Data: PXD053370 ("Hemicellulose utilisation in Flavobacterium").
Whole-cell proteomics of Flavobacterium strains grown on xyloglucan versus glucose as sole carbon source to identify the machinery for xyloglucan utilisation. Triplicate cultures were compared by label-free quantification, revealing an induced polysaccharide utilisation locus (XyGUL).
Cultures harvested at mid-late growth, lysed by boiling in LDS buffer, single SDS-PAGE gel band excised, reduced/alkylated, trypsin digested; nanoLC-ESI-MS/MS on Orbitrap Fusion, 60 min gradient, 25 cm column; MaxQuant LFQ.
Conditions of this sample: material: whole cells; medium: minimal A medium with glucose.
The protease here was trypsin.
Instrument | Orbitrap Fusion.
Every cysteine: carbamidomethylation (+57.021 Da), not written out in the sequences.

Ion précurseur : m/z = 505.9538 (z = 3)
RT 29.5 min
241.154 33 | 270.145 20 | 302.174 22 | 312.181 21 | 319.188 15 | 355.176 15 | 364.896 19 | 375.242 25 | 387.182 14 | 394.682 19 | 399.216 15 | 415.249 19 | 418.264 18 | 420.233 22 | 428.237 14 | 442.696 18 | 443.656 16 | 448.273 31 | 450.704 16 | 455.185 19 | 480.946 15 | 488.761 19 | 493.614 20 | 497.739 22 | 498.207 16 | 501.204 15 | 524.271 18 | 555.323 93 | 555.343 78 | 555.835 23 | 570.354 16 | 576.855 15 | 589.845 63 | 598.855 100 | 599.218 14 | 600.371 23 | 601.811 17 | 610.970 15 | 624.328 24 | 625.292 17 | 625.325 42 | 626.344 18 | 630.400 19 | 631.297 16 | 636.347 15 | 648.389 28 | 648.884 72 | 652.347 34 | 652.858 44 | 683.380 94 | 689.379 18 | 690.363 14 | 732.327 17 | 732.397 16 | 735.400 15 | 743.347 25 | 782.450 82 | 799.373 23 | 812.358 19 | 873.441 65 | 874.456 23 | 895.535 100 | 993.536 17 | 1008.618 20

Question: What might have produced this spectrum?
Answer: GYVSTILVQHGTLK
Match confidence: 99%

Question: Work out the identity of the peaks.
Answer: 598.855 is y11++ | 895.535 is y8 | 683.380 is y6 | 555.323 is y5 | 782.450 is y7 | 555.343 is y10++ | 589.845 is y11-H2O++ | 448.273 is y8++ | 648.389 is y12++ | 1008.618 is y9 | 418.264 is y4

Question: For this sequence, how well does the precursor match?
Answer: By calculation the m/z is 505.9558, which means an error of -4.0 ppm.

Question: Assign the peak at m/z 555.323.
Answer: At m/z 555.323: y5, corresponding to the last 5 residues (HGTLK), charge 1+.

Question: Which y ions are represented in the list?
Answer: y4, y5, y6, y7, y8, y9, y10, y11 and y12.

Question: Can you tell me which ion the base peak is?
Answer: Ion: y11++. m/z: 598.855. Corresponds to the last 11 residues (STILVQHGTLK), charge 2+.